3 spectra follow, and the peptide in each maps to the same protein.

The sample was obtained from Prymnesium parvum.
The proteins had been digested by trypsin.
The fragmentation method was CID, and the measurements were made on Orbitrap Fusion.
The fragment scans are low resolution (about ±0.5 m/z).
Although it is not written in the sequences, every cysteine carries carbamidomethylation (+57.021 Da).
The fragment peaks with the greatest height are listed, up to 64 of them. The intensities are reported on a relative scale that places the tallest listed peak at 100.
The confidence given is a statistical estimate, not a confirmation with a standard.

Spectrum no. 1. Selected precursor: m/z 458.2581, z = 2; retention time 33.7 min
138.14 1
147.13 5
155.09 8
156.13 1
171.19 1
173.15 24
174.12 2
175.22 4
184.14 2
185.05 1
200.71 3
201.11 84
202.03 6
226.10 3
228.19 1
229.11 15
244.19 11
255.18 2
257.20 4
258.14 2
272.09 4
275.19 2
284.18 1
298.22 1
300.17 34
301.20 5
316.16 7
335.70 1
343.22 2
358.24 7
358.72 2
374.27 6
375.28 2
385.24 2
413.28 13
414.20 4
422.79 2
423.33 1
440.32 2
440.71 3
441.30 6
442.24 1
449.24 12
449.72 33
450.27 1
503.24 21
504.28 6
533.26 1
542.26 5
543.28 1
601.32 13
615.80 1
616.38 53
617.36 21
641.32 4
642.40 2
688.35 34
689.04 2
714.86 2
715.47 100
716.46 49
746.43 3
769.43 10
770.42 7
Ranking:
#1 AEVLEVQK (99%)
Annotated peaks: 147.13: y1, 275.19: y2, 374.27: y3, 503.24: y4, 616.38: y5, 715.47: y6, 358.24: y6^2+, 201.11: b2, 300.17: b3, 413.28: b4, 542.26: b5, 641.32: b6, 769.43: b7, 257.20: y2-H2O, 173.15: a2, 272.09: a3, 385.24: a4, 449.72: p-H2O^2+, 375.28: y3 13C, 414.20: b4 13C, 504.28: y4 13C, 543.28: b5 13C, 617.36: y5 13C, 716.46: y6 13C

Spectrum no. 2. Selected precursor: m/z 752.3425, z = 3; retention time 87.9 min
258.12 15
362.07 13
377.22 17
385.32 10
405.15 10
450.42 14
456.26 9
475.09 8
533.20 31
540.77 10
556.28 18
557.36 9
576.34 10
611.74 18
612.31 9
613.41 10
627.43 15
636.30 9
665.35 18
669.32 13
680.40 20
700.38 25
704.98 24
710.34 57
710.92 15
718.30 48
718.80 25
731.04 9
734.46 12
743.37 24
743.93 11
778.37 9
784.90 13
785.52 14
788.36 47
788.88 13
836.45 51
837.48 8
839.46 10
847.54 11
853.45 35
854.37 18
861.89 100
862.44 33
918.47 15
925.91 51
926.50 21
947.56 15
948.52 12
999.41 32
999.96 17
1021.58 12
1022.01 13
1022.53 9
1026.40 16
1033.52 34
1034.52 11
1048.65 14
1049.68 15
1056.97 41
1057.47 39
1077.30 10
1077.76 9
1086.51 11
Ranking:
#1 AADFQFRPM(ox)AADAM(ox)SYFVGK (99%)
Annotated peaks: 450.42: y4, 613.41: y5, 700.38: y6, 847.54: y7, 918.47: y8, 1033.52: y9, 710.34: y13^2+, 788.36: y14^2+, 861.89: y15^2+, 925.91: y16^2+, 999.41: y17^2+, 1056.97: y18^2+, 258.12: b3, 405.15: b4, 533.20: b5, 680.40: b6, 836.45: b7, 540.77: b9^2+, 576.34: b10^2+, 669.32: b12^2+, 704.98: b13^2+, 778.37: b14^2+, 1026.40: b18^2+, 377.22: a4, 837.48: b7 13C, 1034.52: y9 13C

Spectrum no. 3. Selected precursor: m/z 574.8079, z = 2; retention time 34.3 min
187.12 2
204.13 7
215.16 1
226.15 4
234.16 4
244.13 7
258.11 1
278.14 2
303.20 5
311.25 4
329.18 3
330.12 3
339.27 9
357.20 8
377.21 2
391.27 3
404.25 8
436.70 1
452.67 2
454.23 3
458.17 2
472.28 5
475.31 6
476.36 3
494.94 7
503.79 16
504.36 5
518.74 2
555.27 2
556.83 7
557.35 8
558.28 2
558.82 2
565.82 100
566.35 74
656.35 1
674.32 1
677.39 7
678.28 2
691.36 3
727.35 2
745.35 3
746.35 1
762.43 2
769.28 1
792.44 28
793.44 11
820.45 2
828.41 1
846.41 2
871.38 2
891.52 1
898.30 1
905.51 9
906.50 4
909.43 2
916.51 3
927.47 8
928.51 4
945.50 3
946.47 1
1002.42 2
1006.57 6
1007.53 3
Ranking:
#1 AATIDTTATVGK (99%)
Annotated peaks: 204.13: y2, 303.20: y3, 404.25: y4, 475.31: y5, 677.39: y7, 792.44: y8, 905.51: y9, 1006.57: y10, 503.79: y10^2+, 244.13: b3, 357.20: b4, 472.28: b5, 674.32: b7, 745.35: b8, 846.41: b9, 945.50: b10, 1002.42: b11, 226.15: b3-H2O, 454.23: b5-H2O, 555.27: b6-H2O, 927.47: b10-H2O, 329.18: a4, 339.27: b4-H2O or y7^2+, 565.82: p-H2O^2+, 678.28: y7 13C, 746.35: b8 13C, 793.44: y8 13C, 906.50: y9 13C, 928.51: b10-H2O 13C, 946.47: b10 13C, 1007.53: y10 13C

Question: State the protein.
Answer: Uncharacterized protein (AB1Y20_011558, A0AB34IJH0).

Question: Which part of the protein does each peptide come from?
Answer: AATIDTTATVGK (39-50), AADFQFRPMAADAMSYFVGK (120-139), AEVLEVQK (565-572).

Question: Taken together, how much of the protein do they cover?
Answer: Coverage 6% (40/720 residues).